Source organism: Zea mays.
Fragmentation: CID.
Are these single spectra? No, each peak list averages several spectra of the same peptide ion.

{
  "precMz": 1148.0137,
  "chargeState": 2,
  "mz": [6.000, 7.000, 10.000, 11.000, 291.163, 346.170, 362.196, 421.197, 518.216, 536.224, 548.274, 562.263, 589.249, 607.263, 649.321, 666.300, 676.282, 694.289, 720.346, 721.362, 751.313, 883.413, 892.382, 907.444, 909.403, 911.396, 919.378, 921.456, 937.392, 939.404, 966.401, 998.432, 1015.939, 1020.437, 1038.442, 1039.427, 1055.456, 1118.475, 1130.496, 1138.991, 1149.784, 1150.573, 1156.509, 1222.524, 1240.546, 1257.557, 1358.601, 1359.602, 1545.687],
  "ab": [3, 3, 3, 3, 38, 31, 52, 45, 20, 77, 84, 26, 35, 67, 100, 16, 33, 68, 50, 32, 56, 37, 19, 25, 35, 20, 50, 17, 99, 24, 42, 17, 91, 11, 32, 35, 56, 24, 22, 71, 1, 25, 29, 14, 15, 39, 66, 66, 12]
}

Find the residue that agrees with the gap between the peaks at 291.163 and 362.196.
Delta = 71.033; match: alanine (A) (residue mass 71.037).

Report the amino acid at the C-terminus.
K = lysine.

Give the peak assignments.
y3 +SGK 291.163
y4 +A 362.196
y5 +W 548.274
y6 +T 649.321
y7 +A 720.346
y8 +Y 883.413
y9 +D 998.432
y10 +G 1055.456
y11 +T 1156.509
y12 +T 1257.557
y13 +T 1358.601
y19 2+ 966.401
y20 2+ +V 1015.939
b4 421.197
b5 +D 536.224
b6 +A 607.263
b7 +S 694.289
b8 +G 751.313
b9 +W 937.392
b10 +T 1038.442
b12 +TT 1240.546
b3-H2O 346.170
b5-H2O 518.216
b6-H2O 589.249
b7-H2O 676.282
b9-H2O 919.378
b10-H2O 1020.437
b12-H2O 1222.524
a7 666.300
a9 909.403
precursor-H2O 2+ 1138.991
y7 13C 721.362
y13 13C 1359.602

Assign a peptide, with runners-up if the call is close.
YTVGDASGWTTTGDYATWASGK (prob. 99%)

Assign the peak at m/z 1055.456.
The ion y10 gives the peak at m/z 1055.456; it corresponds to the last 10 residues (GDYATWASGK), charge 1+.

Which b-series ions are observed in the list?
b4, b5, b6, b7, b8, b9, b10 and b12.

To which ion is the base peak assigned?
That's y6 at m/z 649.321, in other words the last 6 residues (TWASGK), charge 1+.